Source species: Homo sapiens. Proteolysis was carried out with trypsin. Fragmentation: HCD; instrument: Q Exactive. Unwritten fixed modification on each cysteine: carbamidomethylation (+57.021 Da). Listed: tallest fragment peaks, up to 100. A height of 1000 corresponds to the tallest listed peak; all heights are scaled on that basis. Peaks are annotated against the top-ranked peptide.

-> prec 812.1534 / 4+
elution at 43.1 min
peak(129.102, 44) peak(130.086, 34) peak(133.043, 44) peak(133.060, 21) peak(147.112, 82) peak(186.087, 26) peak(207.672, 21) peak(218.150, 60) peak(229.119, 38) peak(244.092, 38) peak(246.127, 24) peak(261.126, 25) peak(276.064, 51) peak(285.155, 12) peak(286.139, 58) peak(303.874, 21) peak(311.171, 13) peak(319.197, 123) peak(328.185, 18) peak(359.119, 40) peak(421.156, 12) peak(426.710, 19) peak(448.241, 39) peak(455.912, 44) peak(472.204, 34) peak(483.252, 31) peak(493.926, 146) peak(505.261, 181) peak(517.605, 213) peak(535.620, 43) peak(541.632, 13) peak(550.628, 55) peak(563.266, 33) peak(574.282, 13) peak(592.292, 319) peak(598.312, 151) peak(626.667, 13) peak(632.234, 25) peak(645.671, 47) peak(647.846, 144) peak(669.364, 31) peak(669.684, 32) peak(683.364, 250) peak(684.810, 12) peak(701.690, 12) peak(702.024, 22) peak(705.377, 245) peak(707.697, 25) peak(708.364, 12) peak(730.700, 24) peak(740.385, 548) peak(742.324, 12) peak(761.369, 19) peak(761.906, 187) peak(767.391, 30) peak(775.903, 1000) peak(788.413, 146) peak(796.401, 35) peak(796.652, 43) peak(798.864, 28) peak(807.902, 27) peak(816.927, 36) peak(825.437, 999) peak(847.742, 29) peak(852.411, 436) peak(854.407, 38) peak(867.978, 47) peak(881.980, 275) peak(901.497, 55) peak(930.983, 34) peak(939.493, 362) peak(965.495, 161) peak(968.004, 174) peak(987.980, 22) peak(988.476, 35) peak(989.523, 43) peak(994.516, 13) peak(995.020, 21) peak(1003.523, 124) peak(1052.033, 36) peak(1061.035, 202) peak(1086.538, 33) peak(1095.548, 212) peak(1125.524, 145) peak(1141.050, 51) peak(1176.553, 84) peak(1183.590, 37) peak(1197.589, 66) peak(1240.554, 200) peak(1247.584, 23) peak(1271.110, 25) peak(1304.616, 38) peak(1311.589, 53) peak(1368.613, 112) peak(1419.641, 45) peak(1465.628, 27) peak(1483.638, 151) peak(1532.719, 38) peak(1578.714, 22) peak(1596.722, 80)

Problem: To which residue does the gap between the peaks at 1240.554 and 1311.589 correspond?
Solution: The distance between the peaks is 71.035, which fits the residue mass of alanine (A), 71.037.

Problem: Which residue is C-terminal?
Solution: Lysine, symbol K.

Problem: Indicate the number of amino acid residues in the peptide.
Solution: It has 31 residues.

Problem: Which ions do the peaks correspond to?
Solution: 129.10 (y1-H2O), 130.09 (y1-NH3), 133.04 (immonium C(cam)), 147.11 (y1), 186.09 (internal-AN), 218.15 (y2), 229.12 (internal-LD), 244.09 (internal-DGA), 261.13 (internal-IM[Oxidation]), 276.06 (internal-DC), 285.16 (internal-VAN), 286.14 (internal-DVA), 319.20 (y3), 328.19 (internal-VLD), 359.12 (internal-DGAD), 421.16 (internal-CIM[Oxidation]), 426.71 (y8^2), 448.24 (y4), 455.91 (b13^3), 483.25 (y9^2), 493.93 (b14^3), 505.26 (y5), 517.61 (b15^3), 550.63 (b16^3), 563.27 (y10^2), 574.28 (y6-H2O), 592.29 (y6), 598.31 (b11^2), 626.67 (b18^3), 645.67 (b19^3), 647.85 (b12^2), 683.36 (b13^2), 684.81 (y13^2), 705.38 (y7), 707.70 (b21^3), 740.39 (b14^2), 742.32 (y14^2), 767.39 (b15-NH3^2), 775.90 (b15^2), 788.41 (y8-CH4SO), 798.86 (y15^2), 807.90 (precursor-NH3^4), 816.93 (b16-NH3^2), 825.44 (b16^2), 847.74 (b24^3), 852.41 (y8), 881.98 (b17^2), 901.50 (y9-CH4SO), 930.98 (b18-NH3^2), 939.49 (b18^2), 965.50 (y9), 968.00 (b19^2), 994.52 (b20-H2O^2), 995.02 (b20-H2O^2+i), 1003.52 (b20^2), 1052.03 (b21-H2O^2), 1061.04 (b21^2), 1125.52 (y10), 1141.05 (b22^2), 1176.55 (y11-CH4SO), 1197.59 (b23^2), 1240.55 (y11), 1247.58 (y12-CH4SO), 1271.11 (b24^2), 1304.62 (y13-CH4SO), 1311.59 (y12), 1368.61 (y13), 1419.64 (y14-CH4SO), 1465.63 (y14-H2O), 1483.64 (y14), 1532.72 (y15-CH4SO), 1578.71 (y15-H2O), 1596.72 (y15)

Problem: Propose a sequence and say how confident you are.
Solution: KPRPTRAEGSDVANAVLDGADCIM[Oxidation]LSGETAK (confidence 0.99)